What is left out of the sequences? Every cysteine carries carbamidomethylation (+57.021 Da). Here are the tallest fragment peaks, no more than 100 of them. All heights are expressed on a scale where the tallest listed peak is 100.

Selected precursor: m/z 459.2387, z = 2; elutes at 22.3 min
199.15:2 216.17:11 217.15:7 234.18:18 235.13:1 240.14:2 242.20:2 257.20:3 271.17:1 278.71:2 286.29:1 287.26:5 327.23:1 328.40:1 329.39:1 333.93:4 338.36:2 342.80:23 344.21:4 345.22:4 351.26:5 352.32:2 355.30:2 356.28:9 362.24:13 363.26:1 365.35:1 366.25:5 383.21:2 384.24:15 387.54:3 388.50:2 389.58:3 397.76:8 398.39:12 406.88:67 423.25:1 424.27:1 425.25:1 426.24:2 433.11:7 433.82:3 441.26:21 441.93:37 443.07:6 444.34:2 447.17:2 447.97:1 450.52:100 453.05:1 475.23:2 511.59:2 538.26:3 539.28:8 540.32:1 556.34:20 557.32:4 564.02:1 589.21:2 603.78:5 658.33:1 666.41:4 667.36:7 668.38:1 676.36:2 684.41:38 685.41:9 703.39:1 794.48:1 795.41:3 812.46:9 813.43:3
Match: QISNLQQS (prob. 99%)
Modifications: none
Monoisotopic mass: 916.4614 Da
Bonds covered: 3 of 7
Taxon: Homo sapiens
Cleavage: one end was not made by the enzyme
Stretches of unproven order: Q1-L5
Peak identities:
| m/z | ion |
|---|---|
| 450.52 | prec-H2O^2 |
| 684.41 | b6 |
| 556.34 | b5 |
| 234.18 | y2 |
| 362.24 | y3 |
| 216.17 | y2-H2O |
| 685.41 | b6 13C |
| 812.46 | b7 |
| 539.28 | b5-NH3 |
| 667.36 | b6-NH3 |
| 666.41 | b6-H2O |
| 345.22 | y3-NH3 |
| 344.21 | y3-H2O |
| 557.32 | b5 13C |
| 795.41 | b7-NH3 |
| 538.26 | b5-H2O |
| 813.43 | b7 13C |
| 363.26 | y3 13C |
| 540.32 | b5-NH3 13C |
| 668.38 | b6-NH3 13C |

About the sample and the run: Sample species: Homo sapiens. Experimental condition: method: Orbitrap Fusion Lumos, trypsin digest, CID. The protease used was trypsin. Fragmentation was carried out by CID. Fragments were measured at unit resolution, so match them within 0.5 m/z.